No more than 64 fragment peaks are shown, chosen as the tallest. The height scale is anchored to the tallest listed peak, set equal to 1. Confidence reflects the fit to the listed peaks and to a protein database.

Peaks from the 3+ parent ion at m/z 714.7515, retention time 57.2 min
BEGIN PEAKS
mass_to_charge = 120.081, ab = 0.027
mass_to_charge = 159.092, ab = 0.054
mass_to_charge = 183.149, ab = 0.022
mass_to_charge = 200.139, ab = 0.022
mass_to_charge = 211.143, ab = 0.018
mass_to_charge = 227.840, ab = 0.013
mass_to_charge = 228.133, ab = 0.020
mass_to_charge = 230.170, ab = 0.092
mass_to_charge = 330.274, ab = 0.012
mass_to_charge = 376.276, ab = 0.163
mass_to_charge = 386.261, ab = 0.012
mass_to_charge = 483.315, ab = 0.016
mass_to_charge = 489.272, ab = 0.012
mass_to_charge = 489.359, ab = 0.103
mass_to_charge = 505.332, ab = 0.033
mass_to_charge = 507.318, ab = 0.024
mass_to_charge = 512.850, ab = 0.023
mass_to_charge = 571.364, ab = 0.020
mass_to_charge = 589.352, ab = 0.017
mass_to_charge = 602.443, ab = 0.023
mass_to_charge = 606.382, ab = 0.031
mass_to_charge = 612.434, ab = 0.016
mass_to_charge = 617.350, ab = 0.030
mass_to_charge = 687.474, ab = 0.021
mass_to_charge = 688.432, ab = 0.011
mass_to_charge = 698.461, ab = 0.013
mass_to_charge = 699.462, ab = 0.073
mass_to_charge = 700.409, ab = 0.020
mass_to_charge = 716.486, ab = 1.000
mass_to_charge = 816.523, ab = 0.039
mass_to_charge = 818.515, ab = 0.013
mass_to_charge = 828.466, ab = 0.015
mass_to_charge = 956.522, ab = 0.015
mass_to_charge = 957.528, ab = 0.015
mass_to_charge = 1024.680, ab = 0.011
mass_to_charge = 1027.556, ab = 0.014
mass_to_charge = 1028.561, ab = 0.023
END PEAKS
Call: (tmt)-EVLEQAGAWIPLVMK(tmt) (confidence 0.99)
PTMs: a TMT 6/10/11-plex tag on the N-terminus and a TMT 6/10/11-plex tag on K15 | Formula: C94[13C]8H166N20[15N]2O25S | Calculated monoisotopic mass: 2141.2324 Da | Precursor error: +0.1 ppm | Matched intensity: 25% | Bonds covered: 9 of 14 | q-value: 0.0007 | Observed mass: 2141.233 Da | Order taken from the database: E1-L3, A6-G7, W9-I10, P11-L12
Identified fragments: 159.092 [imm(W)], 230.170 [tag ion], 376.276 [y1], 507.318 [y2], 571.364 [b3], 589.352 [y3-NH3], 606.382 [y3], 700.409 [b4], 816.523 [y5], 828.466 [b5], 956.522 [b7], 957.528 [b7 13C], 1027.556 [b8]

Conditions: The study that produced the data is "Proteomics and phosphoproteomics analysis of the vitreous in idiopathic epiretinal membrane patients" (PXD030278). Sample species: Homo sapiens. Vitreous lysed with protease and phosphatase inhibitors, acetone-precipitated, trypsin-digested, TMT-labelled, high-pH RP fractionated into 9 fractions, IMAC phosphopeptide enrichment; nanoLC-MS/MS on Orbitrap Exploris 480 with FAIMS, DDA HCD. Recorded for this sample: material: vitreous humor. Digestion enzyme: trypsin. The fragmentation method was HCD, and the measurements were made on Orbitrap Exploris 480.